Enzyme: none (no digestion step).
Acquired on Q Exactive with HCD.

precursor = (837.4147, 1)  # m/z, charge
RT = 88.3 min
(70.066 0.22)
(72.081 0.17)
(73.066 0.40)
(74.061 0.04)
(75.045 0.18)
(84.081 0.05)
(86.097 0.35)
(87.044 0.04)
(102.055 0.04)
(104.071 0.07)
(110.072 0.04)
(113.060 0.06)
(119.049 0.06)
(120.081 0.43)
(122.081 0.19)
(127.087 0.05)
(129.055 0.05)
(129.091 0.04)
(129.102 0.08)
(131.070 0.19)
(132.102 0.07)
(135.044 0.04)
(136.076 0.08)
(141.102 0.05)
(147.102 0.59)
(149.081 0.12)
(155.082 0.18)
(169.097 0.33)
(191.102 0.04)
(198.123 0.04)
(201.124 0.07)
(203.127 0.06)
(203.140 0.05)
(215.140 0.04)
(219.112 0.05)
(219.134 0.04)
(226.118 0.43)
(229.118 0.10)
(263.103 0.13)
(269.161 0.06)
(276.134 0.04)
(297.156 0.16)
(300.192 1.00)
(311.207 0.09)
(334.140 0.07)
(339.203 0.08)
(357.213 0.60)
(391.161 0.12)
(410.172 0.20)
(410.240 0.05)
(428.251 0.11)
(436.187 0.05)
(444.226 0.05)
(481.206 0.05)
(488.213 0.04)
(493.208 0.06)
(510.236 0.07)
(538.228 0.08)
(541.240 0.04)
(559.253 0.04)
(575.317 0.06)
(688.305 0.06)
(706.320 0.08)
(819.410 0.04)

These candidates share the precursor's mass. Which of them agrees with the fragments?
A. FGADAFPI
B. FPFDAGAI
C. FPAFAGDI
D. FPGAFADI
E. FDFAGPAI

Option E: FDFAGPAI.

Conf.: secure, 99%
Fragment assignments: 132.102 is y1 +I, 203.140 is y2 +A, 300.192 is y3 +P, 357.213 is y4 +G, 428.251 is y5 +A, 575.317 is y6 +F, 263.103 is b2 +FD, 410.172 is b3 +F, 481.206 is b4 +A, 538.228 is b5 +G, 706.320 is b7 +PA, 339.203 is y4-H2O, 688.305 is b7-H2O, 510.236 is a5, 819.410 is prec-H2O, 127.087 is GP-CO internal, 141.102 is PA-CO internal, 155.082 is GP internal, 169.097 is PA internal, 219.112 is FA internal, 226.118 is AGP internal, 276.134 is FAG internal, 297.156 is AGPA internal, 334.140 is DFA internal, 391.161 is DFAG internal, 70.066 is imm. P, 86.097 is imm. L/I, 120.081 is imm. F